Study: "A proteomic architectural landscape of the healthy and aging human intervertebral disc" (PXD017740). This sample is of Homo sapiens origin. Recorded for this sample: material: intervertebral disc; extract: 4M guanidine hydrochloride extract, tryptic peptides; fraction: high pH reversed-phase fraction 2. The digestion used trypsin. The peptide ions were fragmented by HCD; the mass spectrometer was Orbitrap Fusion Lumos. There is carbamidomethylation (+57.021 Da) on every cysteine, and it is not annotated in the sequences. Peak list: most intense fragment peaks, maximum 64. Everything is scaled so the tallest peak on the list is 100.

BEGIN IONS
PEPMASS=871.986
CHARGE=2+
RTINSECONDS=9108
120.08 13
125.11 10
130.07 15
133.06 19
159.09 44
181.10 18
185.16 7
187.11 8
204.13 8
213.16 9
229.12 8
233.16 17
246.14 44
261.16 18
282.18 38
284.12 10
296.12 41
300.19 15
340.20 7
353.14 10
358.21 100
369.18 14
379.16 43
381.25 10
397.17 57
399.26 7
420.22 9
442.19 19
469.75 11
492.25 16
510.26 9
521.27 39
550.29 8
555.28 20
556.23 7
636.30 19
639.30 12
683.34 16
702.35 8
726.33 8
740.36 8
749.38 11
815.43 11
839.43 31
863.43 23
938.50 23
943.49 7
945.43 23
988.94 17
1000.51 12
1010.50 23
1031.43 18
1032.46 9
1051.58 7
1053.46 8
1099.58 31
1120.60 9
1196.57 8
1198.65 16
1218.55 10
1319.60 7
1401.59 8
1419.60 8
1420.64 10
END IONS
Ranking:
- FLPSEQIQGVVISVIN [99%]
PTMs: none | Calculated mass: 1741.9614 Da | Explained intensity: 28% | From protein: Cartilage intermediate layer protein 1 (CILP, O75339) | Neutral mass: 1741.957 Da | Termini: one end was not made by the enzyme
Assignments: y1 +N 133.06, y2 +I 246.14, b2 +FL 261.16, b6 702.35, b7 +I 815.43, b8 +Q 943.49, b9 +G 1000.51, b10 +V 1099.58, b11 +V 1198.65, y2-NH3 229.12, a2 233.16, int. VIS-H2O 282.18, int. VIS 300.19, int. VVIS 399.26, int. PSEQ 442.19, int. PSEQI 555.28, int. PSEQIQ 683.34, Imm-F 120.08